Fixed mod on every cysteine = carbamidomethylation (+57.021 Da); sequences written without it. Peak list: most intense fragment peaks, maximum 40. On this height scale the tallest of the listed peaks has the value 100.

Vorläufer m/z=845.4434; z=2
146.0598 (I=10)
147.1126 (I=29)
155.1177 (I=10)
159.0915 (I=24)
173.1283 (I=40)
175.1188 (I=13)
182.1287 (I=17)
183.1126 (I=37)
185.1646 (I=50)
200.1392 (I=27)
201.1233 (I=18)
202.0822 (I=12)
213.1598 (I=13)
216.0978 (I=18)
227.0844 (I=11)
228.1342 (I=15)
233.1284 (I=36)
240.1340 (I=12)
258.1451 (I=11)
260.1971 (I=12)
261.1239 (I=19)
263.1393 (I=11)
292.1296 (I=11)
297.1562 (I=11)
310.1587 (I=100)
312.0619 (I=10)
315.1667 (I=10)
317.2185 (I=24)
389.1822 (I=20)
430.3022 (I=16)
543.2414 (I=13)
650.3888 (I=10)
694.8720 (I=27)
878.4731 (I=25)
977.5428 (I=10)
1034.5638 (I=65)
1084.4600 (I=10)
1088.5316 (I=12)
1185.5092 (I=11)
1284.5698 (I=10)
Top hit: LGMK[Biotin]GVNNGYLGLK (0.90)
Chemical formula: C75H124N20O20S2; Calculated mass: 1688.8742 Da; Share of listed intensity explained: 27%; Bond coverage: 9 of 13; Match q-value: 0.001; Taxon: Drosophila melanogaster; Residues whose order the peaks leave open: L1-M3, G9-Y10
Ions assigned:
1034.5638 y10
147.1126 y1
694.8720 y11^2+
878.4731 y8
317.2185 y3
430.3022 y4
543.2414 internal GMK[Biotin]
260.1971 y2
977.5428 y9
650.3888 y6

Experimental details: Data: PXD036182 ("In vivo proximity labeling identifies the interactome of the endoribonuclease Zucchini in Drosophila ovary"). Sample organism: Drosophila melanogaster. Recorded for this sample: material: ovary; genotype: transgenic Zucchini-TurboID; treatment: bait: Zucchini-TurboID; extract: streptavidin-enriched biotinylated peptides. The proteins were cleaved with trypsin. MS2 spectra: HCD, acquired on Orbitrap Eclipse.